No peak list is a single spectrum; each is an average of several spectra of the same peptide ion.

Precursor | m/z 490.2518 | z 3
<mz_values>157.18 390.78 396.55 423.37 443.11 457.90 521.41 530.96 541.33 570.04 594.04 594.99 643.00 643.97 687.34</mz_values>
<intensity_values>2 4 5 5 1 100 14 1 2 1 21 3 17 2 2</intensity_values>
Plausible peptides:
  ALKDIKLS(+79.97)DTER | 0.50
  ALKDIKLSDT(+79.97)ER | 0.40
The site of the modification is ambiguous.
Assignments, taking the likeliest candidate: {"457.90": "parent-H3PO4³⁺", "594.04": "y10-H3PO4²⁺", "643.00": "y10²⁺", "521.41": "y8²⁺", "396.55": "y10-H3PO4³⁺", "541.33": "b5"}

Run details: The sample was prepared from Plasmodium falciparum. Fragmentation used: CID. Fragments were measured at unit resolution, so match them within 0.5 m/z.